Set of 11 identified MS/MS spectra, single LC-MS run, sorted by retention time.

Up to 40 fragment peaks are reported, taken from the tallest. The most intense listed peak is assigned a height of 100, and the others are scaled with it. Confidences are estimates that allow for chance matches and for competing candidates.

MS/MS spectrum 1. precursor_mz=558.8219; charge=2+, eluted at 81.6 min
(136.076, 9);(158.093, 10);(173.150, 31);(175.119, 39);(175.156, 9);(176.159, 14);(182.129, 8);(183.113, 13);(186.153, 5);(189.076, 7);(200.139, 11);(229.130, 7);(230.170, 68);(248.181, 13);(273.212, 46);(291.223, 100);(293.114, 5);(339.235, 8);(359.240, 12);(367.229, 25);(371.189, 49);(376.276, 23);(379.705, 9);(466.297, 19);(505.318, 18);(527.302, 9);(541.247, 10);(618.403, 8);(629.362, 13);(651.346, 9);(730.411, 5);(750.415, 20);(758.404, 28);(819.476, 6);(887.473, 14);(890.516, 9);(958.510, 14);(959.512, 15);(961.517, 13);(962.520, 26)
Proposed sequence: (+229.16)-HVYEIAR
Confidence: confident
Alternatives: n/a
Elemental formula: C48[13C]4H82N13[15N]O13
Fragment matches: 136.08 [imm. Y], 158.09 [y1-17], 175.12 [y1], 229.13 [y2-17], 230.17 [cleaved tag], 339.24 [a1], 359.24 [y3], 367.23 [b1], 379.71 [b4(2+)], 466.30 [b2], 629.36 [b3], 651.35 [y5], 730.41 [a4], 750.42 [y6], 758.40 [b4]

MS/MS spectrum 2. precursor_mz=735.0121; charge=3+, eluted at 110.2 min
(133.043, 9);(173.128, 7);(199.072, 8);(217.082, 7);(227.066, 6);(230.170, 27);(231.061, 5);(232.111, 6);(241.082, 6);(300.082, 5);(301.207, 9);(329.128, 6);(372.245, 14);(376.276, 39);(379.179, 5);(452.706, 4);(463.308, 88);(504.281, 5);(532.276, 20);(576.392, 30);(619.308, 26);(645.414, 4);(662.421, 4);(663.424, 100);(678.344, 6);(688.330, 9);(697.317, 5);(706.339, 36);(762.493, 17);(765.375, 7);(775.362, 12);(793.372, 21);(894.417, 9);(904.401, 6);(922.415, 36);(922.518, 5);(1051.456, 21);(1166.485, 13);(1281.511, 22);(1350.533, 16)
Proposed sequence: (+229.16)-AAC(+57.02)SSSEEDDC(+57.02)VSLSK(+229.16)
Confidence: confident
Alternatives: n/a
Elemental formula: C82[13C]8H149N21[15N]2O36S2
Fragment matches: 133.04 [imm. C(cam)], 199.07 [int. SE-18], 217.08 [int. SE], 230.17 [cleaved tag], 231.06 [int. DD], 301.21 [b1], 372.25 [b2], 376.28 [y1], 463.31 [y2], 504.28 [a3], 532.28 [b3], 576.39 [y3], 619.31 [b4], 645.41 [y4-18], 663.42 [y4], 678.34 [a5], 688.33 [b5-18], 697.32 [y10-17(2+)], 706.34 [b5], 762.49 [y5], 765.38 [a6], 775.36 [b6-18], 793.37 [b6], 894.42 [a7], 904.40 [b7-18], 922.42 [b7], 922.52 [y6], 1051.46 [b8], 1166.49 [b9], 1281.51 [b10]

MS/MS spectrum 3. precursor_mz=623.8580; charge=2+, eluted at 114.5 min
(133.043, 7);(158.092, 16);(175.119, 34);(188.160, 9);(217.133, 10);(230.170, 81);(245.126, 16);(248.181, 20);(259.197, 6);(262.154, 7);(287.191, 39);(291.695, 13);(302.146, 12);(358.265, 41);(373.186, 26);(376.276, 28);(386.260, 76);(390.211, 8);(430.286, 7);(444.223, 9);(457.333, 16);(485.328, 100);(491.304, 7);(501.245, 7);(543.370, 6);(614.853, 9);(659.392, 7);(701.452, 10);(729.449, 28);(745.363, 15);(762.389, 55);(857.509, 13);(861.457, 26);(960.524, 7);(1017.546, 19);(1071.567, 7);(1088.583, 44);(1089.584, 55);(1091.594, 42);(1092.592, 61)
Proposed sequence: (+229.16)-GVVPFQAGSR
Confidence: confident
Alternatives: n/a
Elemental formula: C53[13C]4H92N15[15N]O15
Fragment matches: 158.09 [y1-17], 175.12 [y1], 230.17 [cleaved tag], 245.13 [y2-17], 259.20 [a1], 262.15 [y2], 287.19 [b1], 302.15 [y3-17], 358.27 [a2], 373.19 [y4-17], 386.26 [b2], 390.21 [y4], 444.22 [int. PFQA], 457.33 [a3], 485.33 [b3], 501.25 [y5-17], 614.85 [prec-18(2+)], 701.45 [a5], 729.45 [b5], 745.36 [y7-17], 762.39 [y7], 857.51 [b6], 861.46 [y8], 960.52 [y9]

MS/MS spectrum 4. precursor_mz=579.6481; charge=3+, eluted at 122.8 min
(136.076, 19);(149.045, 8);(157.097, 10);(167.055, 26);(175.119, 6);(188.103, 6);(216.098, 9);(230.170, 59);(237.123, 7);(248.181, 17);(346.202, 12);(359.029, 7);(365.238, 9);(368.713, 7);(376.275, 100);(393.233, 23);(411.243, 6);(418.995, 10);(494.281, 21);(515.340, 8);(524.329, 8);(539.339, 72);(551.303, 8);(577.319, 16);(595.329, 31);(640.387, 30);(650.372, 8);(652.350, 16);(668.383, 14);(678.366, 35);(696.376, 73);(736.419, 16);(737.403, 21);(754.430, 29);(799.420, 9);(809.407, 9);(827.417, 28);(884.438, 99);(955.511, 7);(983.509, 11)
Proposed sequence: (+229.16)-YTTTMGVNTYK(+229.16)
Confidence: confident
Alternatives: n/a
Elemental formula: C72[13C]8H127N15[15N]2O23S
Fragment matches: 136.08 [imm. Y], 157.10 [int. GV], 188.10 [int. NT-28], 216.10 [int. NT], 230.17 [cleaved tag], 365.24 [a1], 368.71 [y4-18(2+)], 376.28 [y1], 393.23 [b1], 494.28 [b2], 539.34 [y2], 577.32 [b3-18], 595.33 [b3], 640.39 [y3], 668.38 [a4], 678.37 [b4-18], 696.38 [b4], 736.42 [y4-18], 737.40 [y4-17], 754.43 [y4], 799.42 [a5], 809.41 [b5-18], 827.42 [b5], 884.44 [b6], 955.51 [a7], 983.51 [b7]

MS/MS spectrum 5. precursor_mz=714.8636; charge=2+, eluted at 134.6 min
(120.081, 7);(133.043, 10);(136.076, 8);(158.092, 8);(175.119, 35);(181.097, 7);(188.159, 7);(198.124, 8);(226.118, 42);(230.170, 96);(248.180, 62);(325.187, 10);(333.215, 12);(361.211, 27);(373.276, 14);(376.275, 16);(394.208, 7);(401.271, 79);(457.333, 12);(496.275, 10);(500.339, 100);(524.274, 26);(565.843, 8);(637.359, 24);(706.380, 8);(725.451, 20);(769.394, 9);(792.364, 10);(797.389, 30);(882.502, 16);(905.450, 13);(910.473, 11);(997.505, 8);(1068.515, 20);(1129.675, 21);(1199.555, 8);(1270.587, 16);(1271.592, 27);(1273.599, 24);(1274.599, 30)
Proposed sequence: (+229.16)-MYLC(+57.02)LSQER
Confidence: confident
Alternatives: n/a
Elemental formula: C58[13C]4H102N15[15N]O18S2
Fragment matches: 133.04 [imm. C(cam)], 136.08 [imm. Y], 158.09 [y1-17], 175.12 [y1], 230.17 [cleaved tag], 333.22 [a1], 361.21 [b1], 496.28 [a2], 524.27 [b2], 637.36 [b3], 769.39 [a4], 792.36 [y6], 797.39 [b4], 905.45 [y7], 910.47 [b5], 997.51 [b6], 1068.52 [y8]

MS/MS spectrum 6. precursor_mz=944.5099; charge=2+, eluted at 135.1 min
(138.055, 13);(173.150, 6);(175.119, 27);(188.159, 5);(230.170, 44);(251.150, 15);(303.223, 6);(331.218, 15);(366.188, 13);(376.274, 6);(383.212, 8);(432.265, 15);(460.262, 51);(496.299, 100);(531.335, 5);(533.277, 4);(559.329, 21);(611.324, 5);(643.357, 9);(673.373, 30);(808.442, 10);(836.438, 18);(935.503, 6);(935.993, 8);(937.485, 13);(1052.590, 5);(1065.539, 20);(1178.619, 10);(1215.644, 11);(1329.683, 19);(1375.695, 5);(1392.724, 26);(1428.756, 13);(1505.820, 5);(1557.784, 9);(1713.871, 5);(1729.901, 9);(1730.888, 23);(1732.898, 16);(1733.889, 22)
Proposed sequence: (+229.16)-TEVNYTQLVDLHAR
Confidence: confident
Alternatives: n/a
Elemental formula: C80[13C]4H135N22[15N]O26
Fragment matches: 175.12 [y1], 230.17 [cleaved tag], 251.15 [int. LH], 303.22 [a1], 331.22 [b1], 366.19 [y3-17], 383.21 [y3], 432.27 [a2], 460.26 [b2], 496.30 [y4], 531.34 [a3], 559.33 [b3], 611.32 [y5], 673.37 [b4], 808.44 [a5], 836.44 [b5], 935.50 [prec-18(2+)], 935.99 [prec-17(2+)], 937.49 [b6], 1052.59 [y9], 1065.54 [b7], 1178.62 [b8], 1215.64 [y10], 1329.68 [y11], 1375.70 [b10-17], 1392.72 [b10], 1428.76 [y12], 1505.82 [b11], 1557.78 [y13], 1713.87 [b13]

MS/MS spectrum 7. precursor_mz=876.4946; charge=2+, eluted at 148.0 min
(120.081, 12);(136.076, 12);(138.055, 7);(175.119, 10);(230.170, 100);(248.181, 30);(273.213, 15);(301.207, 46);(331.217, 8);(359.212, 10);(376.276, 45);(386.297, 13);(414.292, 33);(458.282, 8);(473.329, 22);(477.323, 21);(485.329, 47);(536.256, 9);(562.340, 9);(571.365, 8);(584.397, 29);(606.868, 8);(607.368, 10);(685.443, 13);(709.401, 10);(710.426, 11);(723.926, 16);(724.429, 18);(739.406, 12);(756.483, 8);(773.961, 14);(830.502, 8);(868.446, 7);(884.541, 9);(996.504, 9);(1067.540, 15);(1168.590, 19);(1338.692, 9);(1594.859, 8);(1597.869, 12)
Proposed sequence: (+229.16)-AIAVTAQEMMTK(+229.16)
Confidence: confident
Alternatives: n/a
Elemental formula: C70[13C]8H136N16[15N]2O22S2
Fragment matches: 230.17 [cleaved tag], 273.21 [a1], 301.21 [b1], 376.28 [y1], 386.30 [a2], 414.29 [b2], 477.32 [y2], 485.33 [b3], 584.40 [b4], 685.44 [b5], 739.41 [y4], 756.48 [b6], 868.45 [y5], 884.54 [b7], 996.50 [y6], 1067.54 [y7], 1168.59 [y8], 1338.69 [y10]

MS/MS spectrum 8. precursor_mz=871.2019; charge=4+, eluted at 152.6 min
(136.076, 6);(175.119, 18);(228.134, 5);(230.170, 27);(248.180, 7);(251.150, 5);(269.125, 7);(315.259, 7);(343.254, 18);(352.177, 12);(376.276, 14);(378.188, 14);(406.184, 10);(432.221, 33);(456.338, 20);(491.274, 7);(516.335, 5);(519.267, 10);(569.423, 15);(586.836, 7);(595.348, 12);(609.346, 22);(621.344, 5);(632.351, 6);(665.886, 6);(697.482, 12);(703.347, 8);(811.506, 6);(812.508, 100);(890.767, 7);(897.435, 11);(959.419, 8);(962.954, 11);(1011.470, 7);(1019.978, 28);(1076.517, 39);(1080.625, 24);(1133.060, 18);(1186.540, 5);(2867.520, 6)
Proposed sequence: (+229.16)-LLLQDPGNHLINMTSSTTLNLSADRDAGER
Confidence: probable
Alternatives: n/a
Elemental formula: C143[13C]4H246N43[15N]O51S
Fragment matches: 175.12 [y1], 228.13 [int. IN], 230.17 [cleaved tag], 251.15 [int. HL], 269.13 [int. PGN], 315.26 [a1], 343.25 [b1], 352.18 [y6(2+)], 406.18 [int. PGNH], 432.22 [y4], 456.34 [b2], 519.27 [int. PGNHL], 569.42 [b3], 609.35 [b9(2+)], 632.35 [int. PGNHLI], 665.89 [b10(2+)], 697.48 [b4], 703.35 [y6], 812.51 [b5], 890.77 [y25(3+)], 897.44 [y17(2+)], 959.42 [y9-17], 962.95 [y18(2+)], 1011.47 [y19-17(2+)], 1019.98 [y19(2+)], 1076.52 [y20(2+)], 1080.63 [b8], 1133.06 [y21(2+)], 1186.54 [y11-17]

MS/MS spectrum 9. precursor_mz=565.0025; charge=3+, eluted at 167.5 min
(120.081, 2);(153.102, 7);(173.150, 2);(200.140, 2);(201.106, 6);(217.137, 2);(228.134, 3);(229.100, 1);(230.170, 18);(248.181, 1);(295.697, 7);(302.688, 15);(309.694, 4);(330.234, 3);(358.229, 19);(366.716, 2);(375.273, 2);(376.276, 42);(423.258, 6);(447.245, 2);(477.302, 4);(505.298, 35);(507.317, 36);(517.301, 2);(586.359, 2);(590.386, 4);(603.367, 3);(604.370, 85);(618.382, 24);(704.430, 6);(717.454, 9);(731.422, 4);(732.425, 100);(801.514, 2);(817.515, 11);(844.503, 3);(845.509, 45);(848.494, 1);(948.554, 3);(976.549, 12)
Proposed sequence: (+229.16)-QFINLMLPMK(+229.16)
Confidence: confident
Alternatives: n/a
Elemental formula: C73[13C]8H135N15[15N]2O17S2
Fragment matches: 120.08 [imm. F], 200.14 [int. IN-28], 201.11 [int. PM-28], 228.13 [int. IN], 229.10 [int. PM], 230.17 [cleaved tag], 302.69 [y3(2+)], 330.23 [a1], 358.23 [b1], 376.28 [y1], 477.30 [a2], 505.30 [b2], 507.32 [y2], 586.36 [y3-18], 590.39 [a3], 604.37 [y3], 618.38 [b3], 704.43 [a4], 717.45 [y4], 732.43 [b4], 817.52 [a5], 845.51 [b5], 848.49 [y5], 948.55 [a6], 976.55 [b6]

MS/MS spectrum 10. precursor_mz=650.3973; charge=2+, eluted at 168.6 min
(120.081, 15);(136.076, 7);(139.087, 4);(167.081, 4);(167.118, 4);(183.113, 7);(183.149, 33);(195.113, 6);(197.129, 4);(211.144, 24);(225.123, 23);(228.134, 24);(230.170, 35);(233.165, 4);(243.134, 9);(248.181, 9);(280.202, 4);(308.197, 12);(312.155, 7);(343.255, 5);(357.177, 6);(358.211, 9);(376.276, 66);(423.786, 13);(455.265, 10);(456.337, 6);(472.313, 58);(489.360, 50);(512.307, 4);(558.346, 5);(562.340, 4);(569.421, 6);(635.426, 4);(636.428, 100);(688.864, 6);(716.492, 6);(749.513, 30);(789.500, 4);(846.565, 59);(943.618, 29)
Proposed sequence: (+42.01)-SLNPPIFLK(+229.16)
Confidence: confident
Alternatives: n/a
Elemental formula: C60[13C]4H103N12[15N]O15
Fragment matches: 120.08 [imm. F], 167.12 [int. PP-28], 183.15 [int. PI-28], 195.11 [int. PP], 211.14 [int. PI], 225.12 [b2-18], 228.13 [int. LN], 230.17 [cleaved tag], 243.13 [b2], 308.20 [int. PPI], 357.18 [b3], 358.21 [int. PIF], 376.28 [y1], 423.79 [y5(2+)], 455.27 [int. PPIF], 472.31 [y6(2+)], 489.36 [y2], 636.43 [y3], 749.51 [y4], 846.57 [y5], 943.62 [y6]

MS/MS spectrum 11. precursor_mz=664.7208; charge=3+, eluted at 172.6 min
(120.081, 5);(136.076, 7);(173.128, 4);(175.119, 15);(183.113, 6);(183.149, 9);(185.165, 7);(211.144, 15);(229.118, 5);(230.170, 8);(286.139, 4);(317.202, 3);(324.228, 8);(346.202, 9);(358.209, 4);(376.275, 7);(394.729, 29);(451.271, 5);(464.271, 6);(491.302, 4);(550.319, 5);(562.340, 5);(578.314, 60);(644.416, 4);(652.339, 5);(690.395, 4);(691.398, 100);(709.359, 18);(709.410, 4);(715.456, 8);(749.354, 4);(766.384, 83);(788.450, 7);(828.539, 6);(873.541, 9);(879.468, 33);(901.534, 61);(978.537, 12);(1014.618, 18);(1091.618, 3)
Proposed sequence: (+229.16)-SFNIPLLVLGGGGYTVR
Confidence: confident
Alternatives: n/a
Elemental formula: C90[13C]4H151N22[15N]O24
Fragment matches: 120.08 [imm. F], 136.08 [imm. Y], 175.12 [y1], 183.15 [int. IP-28], 211.14 [int. IP], 230.17 [cleaved tag], 317.20 [b1], 324.23 [int. IPL], 358.21 [y3-17], 464.27 [b2], 550.32 [a3], 578.31 [b3], 652.34 [y6], 691.40 [b4], 709.36 [y7], 749.35 [y8-17], 766.38 [y8], 788.45 [b5], 873.54 [a6], 879.47 [y9], 901.53 [b6], 978.54 [y10], 1014.62 [b7], 1091.62 [y11]

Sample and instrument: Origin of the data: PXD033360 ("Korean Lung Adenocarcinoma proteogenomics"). The biological source of the sample is Homo sapiens. Sample conditions: material: lung tissue; clinical group: never-smoker lung adenocarcinoma without EGFR or ALK alteration; extract: tryptic peptides, high-pH reversed-phase fraction, global proteome; fraction: 10. Peptides were produced with trypsin as the protease. Spectra were recorded on Q Exactive using HCD fragmentation.